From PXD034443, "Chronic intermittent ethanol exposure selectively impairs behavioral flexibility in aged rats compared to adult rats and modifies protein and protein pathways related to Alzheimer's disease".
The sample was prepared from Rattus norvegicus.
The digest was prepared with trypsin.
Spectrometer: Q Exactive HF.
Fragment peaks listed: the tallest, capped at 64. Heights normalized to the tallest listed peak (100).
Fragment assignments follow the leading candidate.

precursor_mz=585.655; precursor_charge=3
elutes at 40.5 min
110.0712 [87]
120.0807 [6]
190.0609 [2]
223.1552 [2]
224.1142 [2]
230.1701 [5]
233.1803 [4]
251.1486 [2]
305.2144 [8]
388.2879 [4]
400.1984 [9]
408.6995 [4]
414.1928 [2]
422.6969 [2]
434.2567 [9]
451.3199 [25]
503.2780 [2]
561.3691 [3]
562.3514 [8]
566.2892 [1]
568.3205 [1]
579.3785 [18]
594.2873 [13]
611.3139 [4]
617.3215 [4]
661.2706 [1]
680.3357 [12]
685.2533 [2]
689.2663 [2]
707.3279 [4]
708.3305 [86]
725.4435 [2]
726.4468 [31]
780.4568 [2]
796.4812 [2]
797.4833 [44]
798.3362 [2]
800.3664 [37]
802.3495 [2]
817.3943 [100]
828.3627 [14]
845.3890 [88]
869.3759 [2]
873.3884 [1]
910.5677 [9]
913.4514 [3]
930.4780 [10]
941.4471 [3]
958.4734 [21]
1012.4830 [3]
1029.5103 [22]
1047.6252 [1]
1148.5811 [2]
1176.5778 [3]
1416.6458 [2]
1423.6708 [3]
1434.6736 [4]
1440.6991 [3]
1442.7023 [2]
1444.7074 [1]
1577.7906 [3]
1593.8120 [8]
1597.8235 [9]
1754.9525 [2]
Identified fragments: y1 +K[TMTpro] = 451.3199, y2 +Q = 579.3785, y3 +F = 726.4468, y4 +A = 797.4833, y5 +L = 910.5677, y6 +H = 1047.6252, b1 +[TMTpro]-E = 434.2567, b2 +C[Carbamidomethyl] = 594.2873, b3 +N = 708.3305, b4 +H = 845.3890, b5 +L = 958.4734, b6 +A = 1029.5103, b7 +F = 1176.5778, y2-18 = 561.3691, y2-17 = 562.3514, y4-17 = 780.4568, b4-17 = 828.3627, b4-18^2+ = 414.1928, b5-17 = 941.4471, b6-17 = 1012.4830, a2 = 566.2892, a3 = 680.3357, a4 = 817.3943, a5 = 930.4780, a7 = 1148.5811, p = 1754.9525, HL-28 internal = 223.1552, HL internal = 251.1486, Imm-H = 110.0712, Imm-F = 120.0807, tag ion = 305.2144
Top hit: [TMTpro]-EC[Carbamidomethyl]NHLAFQK[TMTpro]
Confidence: 99%
Elemental formula: C65[13C]14H125N17[15N]4O21S
Calculated mass: 1753.9431 Da
Intensity explained: 82%
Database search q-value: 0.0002
Residues whose order the peaks leave open: none